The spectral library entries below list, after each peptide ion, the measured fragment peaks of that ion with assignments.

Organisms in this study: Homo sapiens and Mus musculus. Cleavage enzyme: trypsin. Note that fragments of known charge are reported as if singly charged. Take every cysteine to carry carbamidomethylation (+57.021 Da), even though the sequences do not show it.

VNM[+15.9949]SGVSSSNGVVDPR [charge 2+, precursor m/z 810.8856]
101.07 → 2.3, 115.07 → 2.7, 117.04 → 2.1, 123.08 → 8.4, 129.10 → 3.2
132.88 → 1.7, 147.11 → 2.1, 175.12 → 4.5 (y1+), 178.05 → 2.0, 184.82 → 1.9
201.12 → 4.7, 214.12 → 3.2 (b2+), 218.72 → 1.9, 235.07 → 2.3 (M[+15.9949]S internal), 258.11 → 4.7
262.08 → 3.4 (NM[+15.9949] internal), 272.17 → 100.0 (y2+), 311.11 → 2.2, 361.15 → 10.7 (b3+), 399.52 → 2.0
444.15 → 2.2, 444.51 → 24.7, 444.71 → 10.0, 444.77 → 14.4, 445.11 → 4.4
445.22 → 2.1, 445.26 → 1.9, 445.74 → 2.0, 446.47 → 2.6, 446.76 → 19.2
462.24 → 1.9, 505.20 → 3.7 (b5+), 526.09 → 2.1, 553.28 → 2.0, 587.24 → 2.5 (b6-NH3+)
605.25 → 2.3, 635.28 → 2.8, 676.82 → 3.4, 697.36 → 3.0, 761.35 → 3.2 (y15++)
770.36 → 2.7, 776.35 → 2.7, 802.37 → 3.0 (p-NH3++), 843.42 → 2.4 (y8+), 857.39 → 2.3
858.39 → 3.0, 877.38 → 10.2, 899.89 → 2.4, 930.45 → 12.0 (y9+), 1017.49 → 40.4 (y10+)
1066.59 → 6.9, 1116.54 → 3.1 (y11+), 1138.47 → 2.5, 1173.56 → 2.9 (y12+), 1174.58 → 3.6
1260.60 → 17.0 (y13+), 1350.63 → 10.8
ID confidence: very high, 99%